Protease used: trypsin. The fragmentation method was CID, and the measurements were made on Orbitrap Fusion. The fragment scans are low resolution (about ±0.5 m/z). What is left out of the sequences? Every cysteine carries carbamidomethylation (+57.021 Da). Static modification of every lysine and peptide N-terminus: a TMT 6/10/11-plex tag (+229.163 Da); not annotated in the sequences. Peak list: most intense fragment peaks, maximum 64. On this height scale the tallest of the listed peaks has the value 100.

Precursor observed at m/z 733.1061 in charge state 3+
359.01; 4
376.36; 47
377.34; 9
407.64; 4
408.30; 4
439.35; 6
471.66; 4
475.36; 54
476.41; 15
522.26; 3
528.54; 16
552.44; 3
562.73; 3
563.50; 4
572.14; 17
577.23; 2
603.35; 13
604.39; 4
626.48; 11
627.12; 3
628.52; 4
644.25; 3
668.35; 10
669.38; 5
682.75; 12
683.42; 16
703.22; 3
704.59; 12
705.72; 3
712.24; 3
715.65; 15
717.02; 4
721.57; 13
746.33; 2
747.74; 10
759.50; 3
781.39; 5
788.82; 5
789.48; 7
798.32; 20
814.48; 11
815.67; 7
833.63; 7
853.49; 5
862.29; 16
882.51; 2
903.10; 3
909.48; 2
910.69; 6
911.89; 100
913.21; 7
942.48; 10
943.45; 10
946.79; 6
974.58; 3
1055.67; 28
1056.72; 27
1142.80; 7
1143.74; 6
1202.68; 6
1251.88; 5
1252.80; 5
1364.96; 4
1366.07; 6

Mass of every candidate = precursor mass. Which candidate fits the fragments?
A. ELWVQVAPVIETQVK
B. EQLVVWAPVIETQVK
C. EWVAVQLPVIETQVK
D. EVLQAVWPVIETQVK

C, EWVAVQLPVIETQVK.

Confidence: very strong
Assigned peaks: 376.36 y1, 377.34 y1 M+1, 475.36 y2, 476.41 y2 M+1, 528.54 b7++, 572.14 y8++, 603.35 y3, 604.39 y3 M+1, 626.48 b9++ or b3-H2O, 628.52 y9++, 704.59 y4, 705.72 y4 M+1, 715.65 b4, 747.74 b11++, 798.32 b12++, 814.48 b5, 815.67 b5 M+1, 833.63 y5, 862.29 b13++, 911.89 b14++, 942.48 b6, 946.79 y6, 1055.67 b7, 1142.80 y8, 1143.74 y8 M+1, 1251.88 b9, 1364.96 b10